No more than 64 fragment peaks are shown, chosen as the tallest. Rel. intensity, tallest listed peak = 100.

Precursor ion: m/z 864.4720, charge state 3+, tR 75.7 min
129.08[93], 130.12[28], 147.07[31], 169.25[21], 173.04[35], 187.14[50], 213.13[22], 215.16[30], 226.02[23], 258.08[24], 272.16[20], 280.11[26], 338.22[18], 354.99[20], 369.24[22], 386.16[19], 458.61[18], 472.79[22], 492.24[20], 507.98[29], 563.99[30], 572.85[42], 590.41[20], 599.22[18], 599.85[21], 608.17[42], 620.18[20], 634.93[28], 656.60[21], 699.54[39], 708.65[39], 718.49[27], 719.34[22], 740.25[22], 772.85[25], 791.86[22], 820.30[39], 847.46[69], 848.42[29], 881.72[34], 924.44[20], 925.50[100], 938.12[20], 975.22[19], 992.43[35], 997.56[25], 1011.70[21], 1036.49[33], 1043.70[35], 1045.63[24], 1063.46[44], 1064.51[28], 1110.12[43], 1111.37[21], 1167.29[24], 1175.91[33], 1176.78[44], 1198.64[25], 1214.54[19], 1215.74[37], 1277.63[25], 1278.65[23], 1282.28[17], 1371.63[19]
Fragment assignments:
b(3)-NH3: 338.22
b(9)(2+): 472.79
y(4) or b(4): 492.24
b(11)(2+): 572.85
b(12)(2+): 608.17
y(5): 620.18
b(14)-H2O(2+): 699.54
b(14)(2+): 708.65
y(7): 820.30
b(8): 847.46
b(8) iso1: 848.42
y(9): 992.43
b(10): 1043.70
y(10): 1063.46
y(10) iso1: 1064.51
y(23)(2+): 1175.91
y(11): 1176.78
b(12): 1215.74
y(12): 1277.63
y(12) iso1: 1278.65
Leading candidate: IQLHGIGQPVTAVTLATASLQTEKD
Confidence in the match: 99%
Modified residues: none
Molecular formula: C113H191N31O38
Monoisotopic mass: 2590.3966 Da
Intensity explained: 36%

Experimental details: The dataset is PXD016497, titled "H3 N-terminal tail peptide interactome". Sample source (organism): Xenopus laevis. Experimental condition: material: egg extract; extract: biotinylated H3.3 N-terminal tail peptide pull-down, streptavidin beads. For digestion, trypsin was used. Instrument: Orbitrap Fusion; fragmentation: HCD. Fragment m/z values are accurate only to about 0.5.